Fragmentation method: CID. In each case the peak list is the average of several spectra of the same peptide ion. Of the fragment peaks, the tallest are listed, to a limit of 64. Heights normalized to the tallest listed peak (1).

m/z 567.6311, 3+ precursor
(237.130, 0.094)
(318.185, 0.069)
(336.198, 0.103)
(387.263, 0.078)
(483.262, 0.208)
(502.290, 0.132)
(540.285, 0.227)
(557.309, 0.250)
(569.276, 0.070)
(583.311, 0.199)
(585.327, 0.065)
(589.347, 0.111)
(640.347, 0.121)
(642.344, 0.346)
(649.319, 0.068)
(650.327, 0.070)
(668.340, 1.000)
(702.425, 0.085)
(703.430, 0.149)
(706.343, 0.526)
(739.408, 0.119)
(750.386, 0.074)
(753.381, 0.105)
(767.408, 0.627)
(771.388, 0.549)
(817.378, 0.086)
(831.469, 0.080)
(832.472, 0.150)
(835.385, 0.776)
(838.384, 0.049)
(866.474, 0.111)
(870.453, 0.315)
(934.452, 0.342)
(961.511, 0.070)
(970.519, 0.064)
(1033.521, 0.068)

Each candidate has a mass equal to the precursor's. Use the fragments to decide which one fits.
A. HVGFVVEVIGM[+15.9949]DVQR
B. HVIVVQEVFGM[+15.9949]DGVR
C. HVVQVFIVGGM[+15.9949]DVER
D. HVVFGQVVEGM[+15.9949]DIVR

It's D: HVVFGQVVEGM[+15.9949]DIVR. Matched ions (b and y): 3 for A, 1 for B, 2 for C and 14 for D.

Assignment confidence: near certain, 99%
Fragment ions: b6 = 668.34, y7 = 835.39, b7 = 767.41, y7-CH4SO = 771.39, y6 = 706.34, y6-CH4SO = 642.34, y8 = 934.45, y8-CH4SO = 870.45, b5 = 540.29, b4 = 483.26, y4 = 502.29, a6 = 640.35, a7 = 739.41, b8 = 866.47, b3 = 336.20, b2 = 237.13, y7-H2O = 817.38, y3 = 387.26, b7-NH3 = 750.39, b6-H2O = 650.33, b3-H2O = 318.19, y9 = 1033.52, y5 = 649.32, y5-CH4SO = 585.33